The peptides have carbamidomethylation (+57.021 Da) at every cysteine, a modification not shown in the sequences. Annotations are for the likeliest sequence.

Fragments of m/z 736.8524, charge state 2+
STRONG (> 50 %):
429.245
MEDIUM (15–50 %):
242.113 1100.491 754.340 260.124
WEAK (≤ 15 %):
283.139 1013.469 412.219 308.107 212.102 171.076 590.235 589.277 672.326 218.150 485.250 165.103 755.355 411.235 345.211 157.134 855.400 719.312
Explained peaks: 242.11 b3-H2O, 1100.49 y11, 754.34 y7, 260.12 b3, 1013.47 y10, 171.08 b2-H2O, 485.25 y4, 855.40 y8
Potential peptides:
* STAISGTTPGDHNSK, probability 90%
Calculated mass: 1471.6903 Da | Intensity explained: 39% | Cleavages seen: 6 of 14 | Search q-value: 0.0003 | Protein match: Glycine-rich protein (PP_2172, Q88KW7) | Position in protein: 119-133

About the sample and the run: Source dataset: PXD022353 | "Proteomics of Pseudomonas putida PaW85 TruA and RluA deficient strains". The sample comes from Pseudomonas putida KT2440. Experimental condition: strain: PaW85 (KT2440 isogenic); material: whole cells; genotype: wild type; medium: M9 glucose + casamino acids; time: mid-log phase. The digestion used trypsin. Instrument: LTQ Orbitrap XL.